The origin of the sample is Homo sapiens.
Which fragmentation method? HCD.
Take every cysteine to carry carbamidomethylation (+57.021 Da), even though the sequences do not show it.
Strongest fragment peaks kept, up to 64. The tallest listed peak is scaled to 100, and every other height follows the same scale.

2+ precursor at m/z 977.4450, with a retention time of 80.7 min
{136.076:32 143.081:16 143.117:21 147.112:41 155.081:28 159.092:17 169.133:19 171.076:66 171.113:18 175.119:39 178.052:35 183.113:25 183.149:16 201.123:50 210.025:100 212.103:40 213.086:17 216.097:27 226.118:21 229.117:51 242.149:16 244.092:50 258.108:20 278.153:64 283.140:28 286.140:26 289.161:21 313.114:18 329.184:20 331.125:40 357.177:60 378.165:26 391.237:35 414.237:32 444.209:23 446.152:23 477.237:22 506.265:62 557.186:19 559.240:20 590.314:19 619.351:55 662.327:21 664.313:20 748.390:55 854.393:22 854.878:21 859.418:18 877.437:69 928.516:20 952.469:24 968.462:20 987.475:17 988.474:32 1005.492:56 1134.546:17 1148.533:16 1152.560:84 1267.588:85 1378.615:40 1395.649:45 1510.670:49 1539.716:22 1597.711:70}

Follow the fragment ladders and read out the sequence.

A neutral mass of 1952.875 Da follows from the precursor at m/z 977.4450 with charge 2+.

y ladder from the C-terminus, baseline water + proton = 19.018:
y1 147.112: +128.094 = K
y2 278.153: +131.041 = M
y3 391.237: +113.084 = L/I
y4 506.265: +115.028 = D
y5 619.351: +113.086 = L/I
y6 748.390: +129.039 = E
y7 877.437: +129.047 = E
y8 1005.492: +128.055 = Q
y9 1152.560: +147.068 = F
y10 1267.588: +115.028 = D
y11 1395.649: +128.061 = Q
y12 1510.670: +115.021 = D
y13 1597.711: +87.041 = S
Last y -> MH+ (whole peptide): 356.17 = residues not identified by this step

The b series goes from the N-terminus, and its starting value is a proton (1.007):
b2 229.117: +228.110 = maybe D + L/I, or E + V, or M + P; order not shown
b3 357.177: +128.060 = Q
b4 444.209: +87.032 = S
b5 559.240: +115.031 = D

These steps get as far as [228.110 Da]QSDQDFQEELDLMK, leaving the gaps open. L is written for L/I.

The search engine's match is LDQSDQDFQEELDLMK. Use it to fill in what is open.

228.110 = LD (calculated 228.111)
Its calculated mass is 1952.867 Da, and the precursor gives 1952.875.

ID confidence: 99%
Peak annotations:
ion	m/z
y1+	147.112
y2+	278.153
y3+	391.237
y4+	506.265
y5+	619.351
y6+	748.390
y7+	877.437
y8+	1005.492
y9+	1152.560
y10+	1267.588
y11+	1395.649
y12+	1510.670
y13+	1597.711
b2+	229.117
b3+	357.177
b4+	444.209
b5+	559.240
y7-H2O+	859.418
y8-H2O+	987.475
y8-NH3+	988.474
y9-H2O+	1134.546
y11-NH3+	1378.615
y14-NH3++	854.878
a2+	201.123
a3+	329.184
int. QS	216.097
int. DQ	244.092
int. QE	258.108
int. DQS-H2O	313.114
int. DQS	331.125
int. DQSD	446.152